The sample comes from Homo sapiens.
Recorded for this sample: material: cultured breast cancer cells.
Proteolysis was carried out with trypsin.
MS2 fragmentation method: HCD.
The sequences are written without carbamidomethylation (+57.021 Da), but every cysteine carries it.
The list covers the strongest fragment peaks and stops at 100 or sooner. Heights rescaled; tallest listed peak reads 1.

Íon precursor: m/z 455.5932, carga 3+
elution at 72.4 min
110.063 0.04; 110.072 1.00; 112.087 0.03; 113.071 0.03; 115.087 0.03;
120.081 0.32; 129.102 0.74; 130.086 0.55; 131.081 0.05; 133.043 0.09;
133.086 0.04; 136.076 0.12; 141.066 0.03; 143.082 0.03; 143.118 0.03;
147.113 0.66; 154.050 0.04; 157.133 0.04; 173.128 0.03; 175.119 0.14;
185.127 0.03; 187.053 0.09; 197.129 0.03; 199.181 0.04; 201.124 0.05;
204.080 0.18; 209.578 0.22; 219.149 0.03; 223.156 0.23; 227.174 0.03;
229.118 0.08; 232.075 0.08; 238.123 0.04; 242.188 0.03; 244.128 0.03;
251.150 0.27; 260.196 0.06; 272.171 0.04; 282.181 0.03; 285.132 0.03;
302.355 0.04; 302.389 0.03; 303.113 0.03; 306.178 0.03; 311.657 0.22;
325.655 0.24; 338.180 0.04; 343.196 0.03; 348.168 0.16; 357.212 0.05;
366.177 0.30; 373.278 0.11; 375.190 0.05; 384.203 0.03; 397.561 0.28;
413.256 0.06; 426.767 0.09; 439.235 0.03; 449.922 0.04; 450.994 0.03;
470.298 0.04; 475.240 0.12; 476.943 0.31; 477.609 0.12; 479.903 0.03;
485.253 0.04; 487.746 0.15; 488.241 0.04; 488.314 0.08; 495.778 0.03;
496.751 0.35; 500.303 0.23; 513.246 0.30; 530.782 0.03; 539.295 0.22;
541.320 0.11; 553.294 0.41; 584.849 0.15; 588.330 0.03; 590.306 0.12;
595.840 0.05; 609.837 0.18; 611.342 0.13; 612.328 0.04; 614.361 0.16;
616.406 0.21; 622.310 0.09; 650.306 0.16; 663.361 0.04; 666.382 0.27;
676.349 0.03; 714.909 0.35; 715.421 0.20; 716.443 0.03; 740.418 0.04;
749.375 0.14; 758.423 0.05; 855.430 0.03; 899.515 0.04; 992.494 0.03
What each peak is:
mz,ion
147.113,y1 +K
260.196,y2 +I
373.278,y3 +L
488.314,y4 +D
616.406,y5 +K
426.767,y7 2+ +HV
500.303,y8 2+ +F
614.361,y10 2+ +LD
251.150,b2 +HL
366.177,b3 +D
513.246,b4 +F
650.306,b5 +H
325.655,b5 2+
749.375,b6 +V
375.190,b6 2+
439.235,b7 2+ +K
992.494,b8 +D
496.751,b8 2+
553.294,b9 2+ +L
609.837,b10 2+ +I
129.102,y1-H2O
130.086,y1-NH3
242.188,y2-H2O
470.298,y4-H2O
348.168,b3-H2O
487.746,b8-H2O 2+
488.241,b8-NH3 2+
223.156,a2
338.180,a3
485.253,a4
622.310,a5
449.922,parent-NH3 3+
199.181,int LI-CO
201.124,int LD-CO
227.174,int LI
229.118,int LD
244.128,int KD
285.132,int FH
343.196,int VKD
357.212,int KDL
384.203,int FHV
110.072,immonium H
120.081,immonium F
Suggested sequence: HLDFHVKDLIK
Estimated probability: 99%
Could also be: none found
Protein: cAMP-dependent protein kinase catalytic subunit PRKX (PRKX, P51817)
Taxon: Homo sapiens